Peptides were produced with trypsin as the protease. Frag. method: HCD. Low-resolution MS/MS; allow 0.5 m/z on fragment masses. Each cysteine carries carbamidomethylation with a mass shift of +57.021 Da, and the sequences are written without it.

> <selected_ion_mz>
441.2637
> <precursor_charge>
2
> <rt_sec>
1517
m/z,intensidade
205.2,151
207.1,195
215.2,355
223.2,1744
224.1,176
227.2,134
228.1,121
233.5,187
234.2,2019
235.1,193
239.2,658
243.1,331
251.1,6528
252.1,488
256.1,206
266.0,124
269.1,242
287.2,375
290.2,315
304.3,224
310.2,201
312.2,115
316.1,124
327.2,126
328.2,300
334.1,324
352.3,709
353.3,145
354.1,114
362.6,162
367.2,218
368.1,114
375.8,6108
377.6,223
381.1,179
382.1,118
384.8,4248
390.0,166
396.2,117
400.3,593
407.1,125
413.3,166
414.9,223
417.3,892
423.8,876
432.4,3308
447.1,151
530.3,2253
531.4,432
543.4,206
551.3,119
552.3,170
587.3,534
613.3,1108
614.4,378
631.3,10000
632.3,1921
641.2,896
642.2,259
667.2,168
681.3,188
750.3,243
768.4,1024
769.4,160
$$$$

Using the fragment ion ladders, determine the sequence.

The precursor, m/z 441.2637 with charge state 2+, has neutral mass 880.513 Da.

y series read C-terminus first; origin at water plus a proton (19.018):
y2 304.3: +285.3 = a gap that may be E + R, or V + W (this step gives no order)
y3 417.3: +113.0 = L/I
y4 530.3: +113.0 = L/I
y5 631.3: +101.0 = T
y6 768.4: +137.1 = H
Last y ion to whole peptide (MH+): 113.1 = L/I

Beginning at a proton (1.007), read the b ions from the N-terminus:
b2 251.1: +250.1 = a gap that may be H + L/I, or S + Y (this step gives no order)
b3 352.3: +101.2 = T

These steps get as far as LHTLL[285.3 Da], leaving the gaps open. Any L could be I.

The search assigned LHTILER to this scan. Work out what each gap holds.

285.3: ER, 285.144 by calculation
The whole peptide comes to 880.513 Da, against 880.513 measured.

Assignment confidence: 0.99
Peaks accounted for: a2 (223.2) | b2 (251.1) | y2-NH3 (287.2) | y2 (304.3) | b3-H2O (334.1) | b3 (352.3) | b3 M+1 (353.3) | y6-H2O(2+) (375.8) | y6(2+) (384.8) | y3-NH3 (400.3) | y3 (417.3) | parent-H2O(2+) (432.4) | y4 (530.3) | y4 M+1 (531.4) | y5-H2O (613.3) | y5-H2O M+1 (614.4) | y5 (631.3) | y5 M+1 (632.3) | y6 (768.4) | y6 M+1 (769.4)